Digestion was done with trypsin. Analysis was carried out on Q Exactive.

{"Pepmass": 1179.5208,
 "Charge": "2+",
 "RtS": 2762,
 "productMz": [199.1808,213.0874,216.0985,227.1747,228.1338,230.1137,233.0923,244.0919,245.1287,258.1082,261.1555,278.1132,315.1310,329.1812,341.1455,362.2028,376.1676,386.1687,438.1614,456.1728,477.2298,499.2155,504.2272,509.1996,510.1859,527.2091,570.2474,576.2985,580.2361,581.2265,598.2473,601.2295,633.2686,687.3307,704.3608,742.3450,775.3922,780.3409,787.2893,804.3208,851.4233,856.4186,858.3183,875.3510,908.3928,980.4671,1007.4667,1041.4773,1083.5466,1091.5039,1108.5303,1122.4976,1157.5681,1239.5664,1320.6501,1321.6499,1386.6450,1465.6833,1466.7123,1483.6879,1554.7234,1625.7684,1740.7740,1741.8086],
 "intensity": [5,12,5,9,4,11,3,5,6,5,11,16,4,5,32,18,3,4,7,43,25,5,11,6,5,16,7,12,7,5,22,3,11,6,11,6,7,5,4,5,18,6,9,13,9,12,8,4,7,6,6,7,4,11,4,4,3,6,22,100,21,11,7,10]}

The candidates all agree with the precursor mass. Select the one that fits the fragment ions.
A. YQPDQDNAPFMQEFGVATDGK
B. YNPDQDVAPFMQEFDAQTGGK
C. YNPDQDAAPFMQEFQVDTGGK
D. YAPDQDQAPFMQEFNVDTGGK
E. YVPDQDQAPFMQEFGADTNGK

Candidate C.

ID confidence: very strong, 99%
Marked peaks: 1483.69 [y13] | 456.17 [PDQD internal] | 341.15 [PDQ internal] | 477.23 [y5] | 598.25 [PDQDAA internal] | 1554.72 [y14] | 362.20 [y4] | 851.42 [y8] | 278.11 [b2] | 527.21 [PDQDA internal] | 875.35 [b8] | 980.47 [y9] | 576.30 [y6] | 213.09 [PD internal] | 1625.77 [y15] | 230.11 [QE-CO internal] | 704.36 [y7] | 633.27 [PFMQE internal] | 261.16 [y3] | 504.23 [PFMQ internal] | 1239.57 [y11] | 858.32 [b8-NH3] | 1740.77 [y16] | 742.35 [y13++] | 687.33 [y7-NH3] | 245.13 [PF internal] | 1108.53 [y10] | 1465.68 [y13-H2O] | 1091.50 [y10-NH3] | 780.34 [PFMQEF internal] | 216.10 [TGG internal] | 804.32 [b7] | 244.09 [DQ internal] | 258.11 [QE internal] | 787.29 [b7-NH3] | 315.13 [QDA internal] | 228.13 [QV internal] | 386.17 [QDAA internal] | 601.23 [b5-NH3] | 1386.65 [y12] | 376.17 [PFM internal]